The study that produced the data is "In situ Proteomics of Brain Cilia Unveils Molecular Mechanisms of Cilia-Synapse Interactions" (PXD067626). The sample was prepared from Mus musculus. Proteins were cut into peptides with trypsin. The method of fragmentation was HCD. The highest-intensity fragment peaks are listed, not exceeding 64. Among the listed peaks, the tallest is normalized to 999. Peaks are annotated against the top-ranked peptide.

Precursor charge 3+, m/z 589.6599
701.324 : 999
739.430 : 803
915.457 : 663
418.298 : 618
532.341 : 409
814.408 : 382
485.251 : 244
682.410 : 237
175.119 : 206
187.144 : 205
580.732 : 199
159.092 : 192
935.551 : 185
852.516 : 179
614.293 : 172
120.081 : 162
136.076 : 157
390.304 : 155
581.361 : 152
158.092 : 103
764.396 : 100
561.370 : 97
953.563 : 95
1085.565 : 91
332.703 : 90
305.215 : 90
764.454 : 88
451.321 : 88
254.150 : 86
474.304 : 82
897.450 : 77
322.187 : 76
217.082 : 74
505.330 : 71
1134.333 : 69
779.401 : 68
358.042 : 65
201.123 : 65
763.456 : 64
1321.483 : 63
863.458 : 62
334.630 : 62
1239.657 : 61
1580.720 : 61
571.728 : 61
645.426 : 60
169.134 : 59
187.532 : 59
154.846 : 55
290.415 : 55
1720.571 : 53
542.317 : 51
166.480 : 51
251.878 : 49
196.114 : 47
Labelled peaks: y5 (701.324), b4 (739.430), y7 (915.457), b1 (418.298), y6 (814.408), y3 (485.251), b3 (682.410), y1 (175.119), b6-H2O (935.551), b5 (852.516), y4 (614.293), immonium F (120.081), immonium Y (136.076), a1 (390.304), b2 (581.361), y1-NH3 (158.092), b6 (953.563), y9 (1085.565), cleaved tag (305.215), y7-H2O (897.450), y2 (322.187), internal-SE (217.082), internal-LS (201.123)
Ranked matches: {"[TMTpro]-IYTGITLSEYFR": "very high"}
Modified residues: a TMTpro tag on the N-terminus
Monoisotopic mass: 1765.9575 Da
Precursor error: +0.2 ppm
Bond coverage: 11 of 11
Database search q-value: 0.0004
Taxon: Mus musculus